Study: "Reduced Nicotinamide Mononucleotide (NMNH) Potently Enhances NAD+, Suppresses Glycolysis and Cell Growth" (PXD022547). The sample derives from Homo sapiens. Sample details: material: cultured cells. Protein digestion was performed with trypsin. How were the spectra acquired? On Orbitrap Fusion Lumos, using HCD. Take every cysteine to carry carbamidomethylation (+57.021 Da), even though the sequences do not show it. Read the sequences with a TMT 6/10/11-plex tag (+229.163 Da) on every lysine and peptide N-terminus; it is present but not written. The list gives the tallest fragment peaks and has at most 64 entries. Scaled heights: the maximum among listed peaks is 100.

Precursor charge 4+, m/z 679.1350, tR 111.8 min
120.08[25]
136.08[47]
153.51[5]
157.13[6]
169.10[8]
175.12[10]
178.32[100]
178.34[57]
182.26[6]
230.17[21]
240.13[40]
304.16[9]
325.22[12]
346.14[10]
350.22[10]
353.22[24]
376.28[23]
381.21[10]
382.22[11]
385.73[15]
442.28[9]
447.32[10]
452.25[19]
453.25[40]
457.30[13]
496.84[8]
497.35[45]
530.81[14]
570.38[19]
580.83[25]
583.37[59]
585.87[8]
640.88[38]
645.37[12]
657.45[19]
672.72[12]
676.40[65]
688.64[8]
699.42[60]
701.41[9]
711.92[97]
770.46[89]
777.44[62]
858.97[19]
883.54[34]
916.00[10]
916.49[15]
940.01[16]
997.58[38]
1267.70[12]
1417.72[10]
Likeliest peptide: LNLEAINYMAADGDFKIK
Confidence in the match: confident
Next best: nothing close
PTMs: only the fixed ones; Monoisotopic mass: 2712.5129 Da; Intensity explained: 57%; Cleavages seen: 13 of 17; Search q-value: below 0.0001; Order taken from the database: L1-N2, G13-D14, F15-I17
Annotation: 376.28 y1; 497.35 y4^2; 583.37 y6^2; 640.88 y7^2; 676.40 y8^2; 711.92 y9^2; 777.44 y10^2; 858.97 y11^2; 916.00 y12^2; 457.30 b2; 570.38 b3; 699.42 b4; 770.46 b5; 883.54 b6; 997.58 b7; 120.08 F immonium; 136.08 Y immonium; 230.17 intact tag